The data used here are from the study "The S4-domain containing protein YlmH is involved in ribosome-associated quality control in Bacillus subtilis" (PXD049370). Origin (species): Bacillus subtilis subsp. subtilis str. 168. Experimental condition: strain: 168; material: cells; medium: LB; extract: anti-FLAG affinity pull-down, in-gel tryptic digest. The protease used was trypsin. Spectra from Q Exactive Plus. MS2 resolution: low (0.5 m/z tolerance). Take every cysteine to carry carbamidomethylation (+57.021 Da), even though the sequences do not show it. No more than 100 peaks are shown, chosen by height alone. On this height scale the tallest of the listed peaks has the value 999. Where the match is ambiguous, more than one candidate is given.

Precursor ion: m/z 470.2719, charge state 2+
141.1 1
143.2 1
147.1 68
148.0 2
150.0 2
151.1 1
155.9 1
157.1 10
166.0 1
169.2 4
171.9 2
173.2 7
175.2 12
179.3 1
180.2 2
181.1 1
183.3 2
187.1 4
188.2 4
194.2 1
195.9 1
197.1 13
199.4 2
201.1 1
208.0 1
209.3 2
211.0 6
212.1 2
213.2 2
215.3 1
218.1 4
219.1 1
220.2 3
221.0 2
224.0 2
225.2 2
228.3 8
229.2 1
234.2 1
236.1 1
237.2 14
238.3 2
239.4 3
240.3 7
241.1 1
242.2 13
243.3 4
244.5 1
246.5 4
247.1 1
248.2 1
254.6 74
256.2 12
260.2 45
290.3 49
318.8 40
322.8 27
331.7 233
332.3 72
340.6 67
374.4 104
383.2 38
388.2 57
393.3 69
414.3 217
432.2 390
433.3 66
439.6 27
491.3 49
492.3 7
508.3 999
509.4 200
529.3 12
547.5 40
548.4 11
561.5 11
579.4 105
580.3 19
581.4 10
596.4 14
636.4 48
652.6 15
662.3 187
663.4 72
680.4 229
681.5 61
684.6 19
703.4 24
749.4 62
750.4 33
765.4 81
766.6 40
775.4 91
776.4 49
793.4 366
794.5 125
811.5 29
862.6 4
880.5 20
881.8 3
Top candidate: RVHN[Deamidated]ATIK
Estimated confidence: 99%
Formula: C40H70N14O12
Cleavages seen: 5 of 7
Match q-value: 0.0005
Measured neutral mass: 938.529 Da
Peaks accounted for: 147.1 = y1, 260.2 = y2, 331.7 = b6-H2O++, 393.3 = b3, 414.3 = y4-H2O, 432.2 = y4, 433.3 = y4 isotope, 491.3 = b4-NH3, 492.3 = b4-NH3 isotope, 508.3 = b4, 509.4 = b4 isotope, 547.5 = y5, 548.4 = y5 isotope, 579.4 = b5, 580.3 = b5 isotope, 662.3 = b6-H2O, 680.4 = b6, 681.5 = b6 isotope, 765.4 = y7-H2O or a7, 775.4 = b7-H2O, 793.4 = b7, 794.5 = b7 isotope